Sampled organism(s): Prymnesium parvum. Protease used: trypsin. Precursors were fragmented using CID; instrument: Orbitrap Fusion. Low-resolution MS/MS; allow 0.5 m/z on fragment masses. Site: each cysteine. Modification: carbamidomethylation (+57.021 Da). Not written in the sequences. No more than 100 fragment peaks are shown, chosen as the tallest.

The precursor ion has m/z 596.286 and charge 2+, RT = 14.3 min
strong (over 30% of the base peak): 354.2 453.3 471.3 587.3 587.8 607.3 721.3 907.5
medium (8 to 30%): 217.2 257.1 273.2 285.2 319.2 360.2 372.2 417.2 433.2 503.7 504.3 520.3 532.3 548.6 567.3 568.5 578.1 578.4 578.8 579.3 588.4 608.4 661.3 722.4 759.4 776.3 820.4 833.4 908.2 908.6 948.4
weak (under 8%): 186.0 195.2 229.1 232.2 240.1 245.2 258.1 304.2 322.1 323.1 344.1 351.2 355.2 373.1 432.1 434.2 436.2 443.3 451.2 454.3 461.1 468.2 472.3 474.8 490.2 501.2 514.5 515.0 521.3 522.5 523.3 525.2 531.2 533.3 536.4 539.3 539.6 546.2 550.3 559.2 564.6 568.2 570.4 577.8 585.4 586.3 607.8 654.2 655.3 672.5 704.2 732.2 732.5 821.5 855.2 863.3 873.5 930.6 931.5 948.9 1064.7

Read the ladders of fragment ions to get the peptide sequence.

The precursor at m/z 596.286, charge 2+, has a neutral mass of 1190.557 Da.

The y-ion series, read from the C-terminus, with a start of 19.018 (water plus a proton):
y2 232.2: +213.2 = possibly G + R, or N + V
y3 319.2: +87.0 = S
y4 433.2: +114.0 = N
y5 520.3: +87.1 = S
y6 607.3: +87.0 = S
y7 721.3: +114.0 = N
y8 820.4: +99.1 = V
y9 907.5: +87.1 = S
Step from the last y ion to MH+: 284.1 = possibly F + H, or H + M(+15.99), or K/Q + R

Here is the b series, read from the N-terminus and starting from a proton (1.007):
b ion 186.0: +185.0 = possibly A + N, or G + K/Q
b ion 285.2: +99.2 = V
b ion 372.2: +87.0 = S
b ion 471.3: +99.1 = V
b ion 585.4: +114.1 = N
b ion 672.5: +87.1 = S
b ion 759.4: +86.9 = S
b ion 873.5: +114.1 = N
Remainder from the last b ion to MH+ minus water: 300.1 = possibly H + Y, or N + W

Reading, N- to C-terminus: <185.0>VSVNSSNS<213.2> (unresolved stretches are given as masses).

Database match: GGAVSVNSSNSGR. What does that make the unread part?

GGA weighs 185.080, for the gap of 185.0.
GR weighs 213.123, for the gap of 213.2.
The whole peptide comes to 1190.564 Da, against 1190.557 measured.

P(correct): 0.99
Annotated peaks:
| m/z | ion |
|---|---|
| 186.0 | b3 |
| 232.2 | y2 |
| 257.1 | a4 |
| 285.2 | b4 |
| 319.2 | y3 |
| 344.1 | a5 |
| 354.2 | b5-H2O |
| 372.2 | b5 |
| 373.1 | b5 M+1 |
| 433.2 | y4 |
| 434.2 | y4 M+1 |
| 443.3 | a6 |
| 453.3 | b6-H2O |
| 471.3 | b6 |
| 472.3 | b6 M+1 |
| 520.3 | y5 |
| 521.3 | y5 M+1 |
| 567.3 | b7-H2O |
| 585.4 | b7 |
| 587.3 | parent-H2O^2+ |
| 607.3 | y6 |
| 655.3 | b8-NH3 |
| 672.5 | b8 |
| 721.3 | y7 |
| 722.4 | y7 M+1 |
| 759.4 | b9 |
| 820.4 | y8 |
| 821.5 | y8 M+1 |
| 873.5 | b10 |
| 907.5 | y9 |